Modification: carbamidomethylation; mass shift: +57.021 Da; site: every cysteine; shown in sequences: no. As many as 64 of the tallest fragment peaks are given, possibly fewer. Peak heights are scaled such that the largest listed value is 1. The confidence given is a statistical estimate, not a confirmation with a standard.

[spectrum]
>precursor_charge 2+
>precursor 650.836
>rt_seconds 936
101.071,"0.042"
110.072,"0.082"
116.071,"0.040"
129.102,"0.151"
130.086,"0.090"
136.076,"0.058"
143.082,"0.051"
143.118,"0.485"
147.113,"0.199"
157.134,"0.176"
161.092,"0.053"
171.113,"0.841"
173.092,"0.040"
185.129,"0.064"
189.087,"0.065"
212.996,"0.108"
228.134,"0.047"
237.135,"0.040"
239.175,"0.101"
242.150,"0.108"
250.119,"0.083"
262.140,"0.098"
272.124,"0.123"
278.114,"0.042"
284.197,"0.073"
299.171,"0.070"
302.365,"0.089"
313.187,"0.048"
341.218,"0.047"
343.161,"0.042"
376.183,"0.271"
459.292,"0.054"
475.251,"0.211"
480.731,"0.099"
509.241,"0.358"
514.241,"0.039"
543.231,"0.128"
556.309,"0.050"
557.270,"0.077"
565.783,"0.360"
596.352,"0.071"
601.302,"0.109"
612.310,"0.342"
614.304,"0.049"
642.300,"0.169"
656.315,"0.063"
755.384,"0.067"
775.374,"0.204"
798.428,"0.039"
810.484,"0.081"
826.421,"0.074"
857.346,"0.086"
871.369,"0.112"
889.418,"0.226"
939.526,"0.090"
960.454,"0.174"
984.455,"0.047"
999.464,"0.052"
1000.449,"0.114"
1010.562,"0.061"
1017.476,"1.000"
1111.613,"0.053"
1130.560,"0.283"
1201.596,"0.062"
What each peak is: 147.113: y1 | 262.140: y2 | 376.183: y3 | 475.251: y4 | 612.310: y5 | 775.374: y6 | 889.418: y7 | 960.454: y8 | 480.731: y8^2 | 1017.476: y9 | 509.241: y9^2 | 1130.560: y10 | 565.783: y10^2 | 1201.596: y11 | 601.302: y11^2 | 171.113: b2 | 284.197: b3 | 341.218: b4 | 826.421: b8 | 129.102: y1-H2O | 130.086: y1-NH3 | 999.464: y9-H2O | 1000.449: y9-NH3 | 557.270: y10-NH3^2 | 143.118: a2 | 798.428: a8 | 157.134: int(AI-CO) | 185.129: int(AI) | 237.135: int(HV) | 242.150: int(AIG) | 250.119: int(NY-CO) | 278.114: int(NY) | 313.187: int(AIGA) | 514.241: int(NYHV) | 110.072: H immonium | 136.076: Y immonium
Possible sequences:
1. VAIGANYHVNDK [0.80]
2. VALGANYHVNDK [0.20]
Mass alone cannot separate the I and L versions.
Precursor neutral mass: 1299.657 Da

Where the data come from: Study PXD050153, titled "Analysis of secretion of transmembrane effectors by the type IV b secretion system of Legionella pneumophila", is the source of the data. organism=Legionella pneumophila. Digestion protease: trypsin. Instrument: Q Exactive (fragmentation by HCD).